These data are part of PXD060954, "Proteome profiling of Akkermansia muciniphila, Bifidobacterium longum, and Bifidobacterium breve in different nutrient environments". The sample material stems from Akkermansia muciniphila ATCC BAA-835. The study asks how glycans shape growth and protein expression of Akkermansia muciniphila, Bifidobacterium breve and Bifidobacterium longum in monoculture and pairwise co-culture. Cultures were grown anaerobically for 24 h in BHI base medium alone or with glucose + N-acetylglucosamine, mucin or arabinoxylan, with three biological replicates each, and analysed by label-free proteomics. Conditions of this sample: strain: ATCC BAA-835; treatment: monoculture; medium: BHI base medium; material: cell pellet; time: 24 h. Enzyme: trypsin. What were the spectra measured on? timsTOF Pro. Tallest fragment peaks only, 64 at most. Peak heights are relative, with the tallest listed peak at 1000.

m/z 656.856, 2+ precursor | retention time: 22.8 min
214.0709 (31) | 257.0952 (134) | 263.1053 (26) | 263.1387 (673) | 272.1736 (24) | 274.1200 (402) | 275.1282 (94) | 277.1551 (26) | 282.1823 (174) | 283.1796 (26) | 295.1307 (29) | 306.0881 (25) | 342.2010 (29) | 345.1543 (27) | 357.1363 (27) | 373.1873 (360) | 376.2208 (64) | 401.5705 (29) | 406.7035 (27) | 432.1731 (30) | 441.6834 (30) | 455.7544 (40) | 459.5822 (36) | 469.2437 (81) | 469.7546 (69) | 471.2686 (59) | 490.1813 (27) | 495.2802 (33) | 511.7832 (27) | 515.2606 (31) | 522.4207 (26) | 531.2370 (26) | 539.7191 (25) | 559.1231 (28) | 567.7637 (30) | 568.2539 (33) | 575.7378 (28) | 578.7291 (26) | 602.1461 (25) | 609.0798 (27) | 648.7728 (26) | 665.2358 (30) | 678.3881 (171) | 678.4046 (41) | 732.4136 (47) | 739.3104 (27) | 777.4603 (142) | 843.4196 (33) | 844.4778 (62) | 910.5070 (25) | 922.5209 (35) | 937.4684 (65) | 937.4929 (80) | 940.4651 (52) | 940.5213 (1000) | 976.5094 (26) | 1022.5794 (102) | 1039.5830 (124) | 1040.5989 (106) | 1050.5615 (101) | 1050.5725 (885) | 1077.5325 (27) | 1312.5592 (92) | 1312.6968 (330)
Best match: LC(cam)VPDRPVIPF
ID confidence: 50%
Observed mass: 1311.697 Da
Ion assignments:
263.1387  y2
274.1200  b2
373.1873  b3
376.2208  y3
469.2437  b8²⁺
511.7832  y9-NH3²⁺
678.3881  internal PDRPVI
922.5209  y8-H2O
937.4929  b8
940.5213  y8
1022.5794  a9
1039.5830  y9
1050.5725  b9
1312.6968  precursor